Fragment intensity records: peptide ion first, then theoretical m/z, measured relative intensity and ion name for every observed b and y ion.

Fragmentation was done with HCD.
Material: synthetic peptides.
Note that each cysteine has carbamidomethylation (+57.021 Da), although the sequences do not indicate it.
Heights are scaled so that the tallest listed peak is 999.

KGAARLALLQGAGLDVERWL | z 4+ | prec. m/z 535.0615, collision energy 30
(132.1019,63)(y1) (318.1812,15)(y2) (341.5538,37)(b10^3) (351.7003,65)(y5^2) (360.5610,77)(b11^3)
(384.2400,21)(b12^3) (391.2558,40)(b8^2) (403.2472,32)(b13^3) (409.2138,18)(y6^2) (447.7978,118)(b9^2)
(465.7558,16)(y7^2) (474.2823,105)(y3) (511.8271,156)(b10^2) (540.3378,482)(b11^2) (575.8564,311)(b12^2)
(597.3831,12)(b6) (603.3250,531)(y4) (604.3671,999)(b13^2) (607.3549,97)(b18^3) (660.9092,96)(b14^2)
(668.4202,16)(b7) (669.3813,43)(b19^3) (702.3933,300)(y5) (718.4226,405)(b15^2) (781.5043,26)(b8)
(817.4203,602)(y6) (894.5883,39)(b9) (930.5043,31)(y7) (987.5258,93)(y8) (1022.6469,17)(b10)
(1115.5844,13)(y10)

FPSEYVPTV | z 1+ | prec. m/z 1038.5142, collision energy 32
(219.1339,148)(y2) (245.1284,205)(b2) (316.1867,886)(y3) (332.1605,186)(b3) (415.2551,240)(y4)
(461.2031,623)(b4) (624.2664,999)(b5) (723.3348,846)(b6) (820.3876,43)(b7)

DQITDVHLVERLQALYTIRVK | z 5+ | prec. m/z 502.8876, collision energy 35
(147.1128,679)(y1) (244.0928,999)(b2) (246.1812,43)(y2) (258.1868,61)(y4^2) (308.7107,149)(y5^2)
(357.1768,56)(b3) (390.2423,274)(y6^2) (402.2823,188)(y3) (454.2856,65)(y11^3) (515.3664,357)(y4)
(530.3226,143)(y13^3) (568.0173,110)(y14^3) (613.7036,974)(y15^3) (616.4141,774)(y5) (632.3389,401)(b16^3)
(646.7264,343)(y16^3) (685.0687,262)(y17^3) (718.7513,811)(y18^3) (745.4461,268)(y12^2) (779.4774,543)(y6)
(794.9803,464)(y13^2) (851.5223,467)(y14^2) (892.5615,98)(y7) (920.0518,64)(y15^2)

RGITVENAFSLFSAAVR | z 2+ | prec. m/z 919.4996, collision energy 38
(175.1190,999)(y1) (214.1299,28)(b2) (274.1874,93)(y2) (327.2139,30)(b3) (345.2245,81)(y3)
(416.2616,75)(y4) (421.2299,112)(b8^2) (428.2616,43)(b4) (503.2936,51)(y5) (527.3300,87)(b5)
(538.2802,110)(b10^2) (650.3621,114)(y6) (656.3726,217)(b6) (770.4155,148)(b7) (841.4490,319)(y16^2)
(841.4526,319)(b8) (850.4781,126)(y8) (988.5211,158)(b9) (997.5466,142)(y9) (1068.5836,145)(y10)
(1075.5531,243)(b10) (1182.6266,203)(y11) (1188.6372,160)(b11) (1311.6692,146)(y12) (1410.7375,30)(y13)
(1681.8907,35)(y16)

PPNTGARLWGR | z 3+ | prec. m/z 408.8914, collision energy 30
(175.1190,27)(y1) (195.1128,3)(b2) (232.1404,12)(y2) (344.2061,2)(y5^2) (347.6852,8)(b7^2)
(379.7246,6)(y6^2) (408.2354,31)(y7^2) (418.2197,19)(y3) (458.7592,69)(y8^2) (515.7807,208)(y9^2)
(531.3038,26)(y4) (538.2620,3)(b6) (564.3071,999)(y10^2) (815.4635,2)(y7)

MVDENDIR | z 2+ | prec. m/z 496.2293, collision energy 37
(175.1190,200)(y1) (231.1162,82)(b2) (288.2030,999)(y2) (346.1431,30)(b3) (403.2299,33)(y3)
(517.2729,111)(y4) (646.3155,269)(y5) (761.3424,763)(y6) (860.4108,223)(y7)